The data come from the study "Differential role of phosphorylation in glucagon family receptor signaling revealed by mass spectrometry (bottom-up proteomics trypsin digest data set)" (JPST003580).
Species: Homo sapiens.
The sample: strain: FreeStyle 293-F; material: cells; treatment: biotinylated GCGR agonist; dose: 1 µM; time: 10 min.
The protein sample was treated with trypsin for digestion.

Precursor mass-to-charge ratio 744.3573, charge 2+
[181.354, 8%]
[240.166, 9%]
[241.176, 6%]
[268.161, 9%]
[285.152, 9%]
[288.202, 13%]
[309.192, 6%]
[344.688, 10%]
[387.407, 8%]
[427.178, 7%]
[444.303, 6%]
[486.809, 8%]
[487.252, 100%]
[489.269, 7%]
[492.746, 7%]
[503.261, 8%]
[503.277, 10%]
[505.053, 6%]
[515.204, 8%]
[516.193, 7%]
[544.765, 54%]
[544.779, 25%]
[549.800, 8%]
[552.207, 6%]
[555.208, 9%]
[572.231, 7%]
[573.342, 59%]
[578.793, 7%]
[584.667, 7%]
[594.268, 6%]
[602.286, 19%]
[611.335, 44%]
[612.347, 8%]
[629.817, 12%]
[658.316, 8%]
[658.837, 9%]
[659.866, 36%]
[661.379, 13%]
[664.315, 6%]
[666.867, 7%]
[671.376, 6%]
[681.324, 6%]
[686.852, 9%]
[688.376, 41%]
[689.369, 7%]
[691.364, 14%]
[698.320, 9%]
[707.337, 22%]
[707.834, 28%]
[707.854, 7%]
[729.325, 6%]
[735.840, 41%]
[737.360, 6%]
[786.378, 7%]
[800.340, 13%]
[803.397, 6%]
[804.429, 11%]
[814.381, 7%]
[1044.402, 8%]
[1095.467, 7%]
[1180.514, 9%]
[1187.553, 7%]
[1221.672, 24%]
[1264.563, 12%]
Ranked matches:
  [Carbamidomethyl]-NLDDGIDDERLR: 0.70
Fragment annotation:
285.152 b2
288.202 y2
444.303 y3
487.252 y8++
515.204 b4
544.765 y9++
555.208 b5-NH3
572.231 b5
573.342 y4
602.286 y10++
658.837 y11++
688.376 y5
735.840 p-NH3++
786.378 y6-NH3
800.340 b7
803.397 y6
1044.402 b9